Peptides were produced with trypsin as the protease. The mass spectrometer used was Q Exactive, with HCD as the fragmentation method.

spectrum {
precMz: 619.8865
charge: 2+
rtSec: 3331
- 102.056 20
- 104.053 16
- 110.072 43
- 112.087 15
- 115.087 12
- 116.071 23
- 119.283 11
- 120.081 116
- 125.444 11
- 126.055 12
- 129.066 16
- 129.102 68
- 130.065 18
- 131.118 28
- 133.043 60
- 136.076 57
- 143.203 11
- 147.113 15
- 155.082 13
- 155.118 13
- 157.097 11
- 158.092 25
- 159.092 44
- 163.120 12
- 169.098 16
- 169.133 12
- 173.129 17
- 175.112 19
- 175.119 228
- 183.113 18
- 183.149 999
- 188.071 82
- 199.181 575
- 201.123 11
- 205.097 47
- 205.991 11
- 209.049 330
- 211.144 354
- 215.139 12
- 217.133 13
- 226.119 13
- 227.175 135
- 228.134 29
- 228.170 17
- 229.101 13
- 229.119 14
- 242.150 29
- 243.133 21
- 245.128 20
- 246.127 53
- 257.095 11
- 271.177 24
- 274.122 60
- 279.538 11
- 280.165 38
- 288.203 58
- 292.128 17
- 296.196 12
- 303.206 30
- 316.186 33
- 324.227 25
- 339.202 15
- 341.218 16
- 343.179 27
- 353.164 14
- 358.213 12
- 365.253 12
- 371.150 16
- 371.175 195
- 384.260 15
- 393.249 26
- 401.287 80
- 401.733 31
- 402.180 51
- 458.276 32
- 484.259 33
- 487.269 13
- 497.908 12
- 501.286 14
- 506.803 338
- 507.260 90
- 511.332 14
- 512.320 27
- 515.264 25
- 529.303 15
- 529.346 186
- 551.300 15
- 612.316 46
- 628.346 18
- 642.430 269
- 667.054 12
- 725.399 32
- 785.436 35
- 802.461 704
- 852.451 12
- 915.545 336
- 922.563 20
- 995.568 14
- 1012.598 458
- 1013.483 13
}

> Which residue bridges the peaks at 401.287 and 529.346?
Subtraction gives 128.059, which matches the residue mass of glutamine (Q) (128.059).

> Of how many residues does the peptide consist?
Residue count: 10.

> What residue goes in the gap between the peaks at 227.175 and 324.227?
The two peaks differ by 97.052; this matches proline (P), residue mass 97.053.

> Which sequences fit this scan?
LLPLC[Carbamidomethyl]LQLLR [0.99]

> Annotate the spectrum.
112.087 imm(R-NH3)
133.043 imm(C(cam))
158.092 y1-NH3
175.119 y1
183.149 internal-LP-CO
199.181 a2
211.144 internal-LP
227.175 b2
242.150 internal-LQ
246.127 internal-LC[Carbamidomethyl]-CO
271.177 y2-NH3
274.122 internal-LC[Carbamidomethyl]
288.203 y2
324.227 b3
371.175 internal-PLC[Carbamidomethyl]
384.260 y3-NH3
401.287 y3
401.733 y6++
402.180 internal-C[Carbamidomethyl]LQ
458.276 y7++
484.259 internal-LPLC[Carbamidomethyl]
506.803 y8++
511.332 y4-H2O
512.320 y4-NH3
515.264 internal-LC[Carbamidomethyl]LQ
529.346 y4
612.316 internal-PLC[Carbamidomethyl]LQ
642.430 y5
725.399 internal-PLC[Carbamidomethyl]LQL
785.436 y6-NH3
802.461 y6
915.545 y7
995.568 y8-NH3
1012.598 y8